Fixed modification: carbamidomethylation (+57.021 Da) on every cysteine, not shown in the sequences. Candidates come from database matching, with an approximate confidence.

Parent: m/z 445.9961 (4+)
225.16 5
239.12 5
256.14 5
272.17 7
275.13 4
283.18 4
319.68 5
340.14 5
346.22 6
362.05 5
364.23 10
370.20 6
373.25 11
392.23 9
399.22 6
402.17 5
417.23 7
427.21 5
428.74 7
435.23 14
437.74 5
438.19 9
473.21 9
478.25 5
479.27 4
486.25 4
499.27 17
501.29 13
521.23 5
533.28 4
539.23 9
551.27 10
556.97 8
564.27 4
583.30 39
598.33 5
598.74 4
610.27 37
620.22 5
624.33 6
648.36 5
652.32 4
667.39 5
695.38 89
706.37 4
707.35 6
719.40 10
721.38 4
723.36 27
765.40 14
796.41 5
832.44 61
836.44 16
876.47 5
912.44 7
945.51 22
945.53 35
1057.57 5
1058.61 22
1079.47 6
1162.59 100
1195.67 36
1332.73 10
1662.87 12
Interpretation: LATYHHIIHLFYPR (very strong, 99%)
PTMs: none
Monoisotopic mass: 1779.9573 Da
Bonds covered: 9 of 13
Protein: Small ribosomal subunit protein mS39 (Ptcd3, Q14C51)
Neutral mass: 1779.955 Da
Termini: one end was not made by the enzyme
Order not shown by the fragments: L1-T3, L10-F11, P13-R14
Labelled peaks:
| m/z | ion |
|---|---|
| 272.17 | y2 |
| 364.23 | int(HII) |
| 399.22 | y9^3+ |
| 417.23 | y3-H2O |
| 435.23 | y3 |
| 438.19 | int(YHH) |
| 473.21 | int(ATYH) |
| 499.27 | y11^3+ |
| 501.29 | int(HHII) |
| 539.23 | int(TYHH) |
| 551.27 | int(YHHI) |
| 598.33 | y9^2+ |
| 695.38 | y5 |
| 723.36 | b6 |
| 832.44 | y6 |
| 836.44 | b7 |
| 945.53 | y7 |
| 1058.61 | y8 |
| 1195.67 | y9 |
| 1332.73 | y10 |

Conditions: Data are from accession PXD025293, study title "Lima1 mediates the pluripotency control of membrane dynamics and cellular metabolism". The biological source of the sample is Mus musculus. The sample: treatment: proximity-dependent biotinylation of Lima1 interactors; extract: anti-biotin antibody enrichment of biotinylated peptides. The sample was digested using trypsin. What were the spectra measured on? timsTOF Pro. These are deconvoluted peaks, so an ion of higher charge, the precursor included, can appear at its 1+ m/z.